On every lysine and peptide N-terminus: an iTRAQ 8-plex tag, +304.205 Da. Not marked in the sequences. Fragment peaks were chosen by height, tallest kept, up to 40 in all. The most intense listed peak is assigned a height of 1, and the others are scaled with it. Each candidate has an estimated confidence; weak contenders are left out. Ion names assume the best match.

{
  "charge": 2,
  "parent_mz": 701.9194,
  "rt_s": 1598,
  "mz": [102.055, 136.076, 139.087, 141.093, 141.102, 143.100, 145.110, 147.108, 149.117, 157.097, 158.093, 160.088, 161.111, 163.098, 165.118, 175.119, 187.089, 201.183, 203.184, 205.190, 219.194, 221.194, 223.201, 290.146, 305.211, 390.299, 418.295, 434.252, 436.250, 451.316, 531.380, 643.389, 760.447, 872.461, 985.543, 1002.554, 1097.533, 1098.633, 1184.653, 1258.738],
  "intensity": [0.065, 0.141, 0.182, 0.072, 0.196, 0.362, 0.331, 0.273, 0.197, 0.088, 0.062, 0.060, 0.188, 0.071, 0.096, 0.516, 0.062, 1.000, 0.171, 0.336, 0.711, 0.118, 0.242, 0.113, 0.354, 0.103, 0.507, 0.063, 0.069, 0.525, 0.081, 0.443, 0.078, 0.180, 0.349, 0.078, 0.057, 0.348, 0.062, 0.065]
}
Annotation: y1-NH3 at 158.09; y1 at 175.12; cleaved tag at 305.21; a1 at 390.30; b1 at 418.30; b2 at 531.38; y6 at 643.39; b4 at 760.45; y8 at 872.46; y9 at 985.54; b7 at 1002.55
Putative peptide: IINDGANILR - 0.99
Chemical formula: C54[13C]7H107N18[15N]O18 | Precursor error: -0.3 ppm | Bonds covered: 5 of 9 | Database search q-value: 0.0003 | Observed mass: 1401.824 Da

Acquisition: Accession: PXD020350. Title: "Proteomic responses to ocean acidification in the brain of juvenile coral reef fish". In terms of species, the sample is from Acanthochromis polyacanthus. Sample details: material: whole brain; time: juvenile, 5 weeks old; extract: protein, tryptic peptides, SCX fractionated; mixed channels: control and elevated CO2 (short-term, long-term, inter-generational) for sensitive and tolerant parental phenotypes. The protein sample was treated with trypsin for digestion. The instrument was Q Exactive HF.